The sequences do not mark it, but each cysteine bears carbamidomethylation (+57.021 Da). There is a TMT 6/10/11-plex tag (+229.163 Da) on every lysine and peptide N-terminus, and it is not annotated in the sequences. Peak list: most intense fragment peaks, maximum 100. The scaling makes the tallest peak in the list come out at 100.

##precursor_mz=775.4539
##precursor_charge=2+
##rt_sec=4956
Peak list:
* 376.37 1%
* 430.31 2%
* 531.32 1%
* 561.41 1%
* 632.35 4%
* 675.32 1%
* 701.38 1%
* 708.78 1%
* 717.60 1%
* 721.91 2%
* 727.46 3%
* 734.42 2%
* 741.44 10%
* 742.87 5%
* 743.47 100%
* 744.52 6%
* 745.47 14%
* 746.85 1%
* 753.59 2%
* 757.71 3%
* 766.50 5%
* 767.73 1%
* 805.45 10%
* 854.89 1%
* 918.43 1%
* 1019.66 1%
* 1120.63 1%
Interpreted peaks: 561.41 y4, 632.35 b4, 727.46 b5-H2O, 745.47 b5, 766.50 prec-H2O++, 805.45 y6
Ranking: {"SLTTLPM(ox)GGAK": "99%"}
Modified residues: oxidation on M7; Calculated monoisotopic mass: 1548.8951 Da; Mass error: -1.2 ppm; Cleavages seen: 3 of 10; Termini: one end was not made by the enzyme

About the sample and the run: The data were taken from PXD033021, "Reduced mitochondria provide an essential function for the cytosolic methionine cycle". Organism: Paratrimastix pyriformis. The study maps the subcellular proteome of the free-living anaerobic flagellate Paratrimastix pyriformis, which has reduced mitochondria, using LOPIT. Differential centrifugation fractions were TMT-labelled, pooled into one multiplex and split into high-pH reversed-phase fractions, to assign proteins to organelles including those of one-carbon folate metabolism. Sample details: material: cells; tmt channels: differential centrifugation subcellular fractions (LOPIT). Protease used: trypsin. Fragmentation: CID; instrument: Orbitrap Fusion. Fragments were measured at unit resolution, so match them within 0.5 m/z.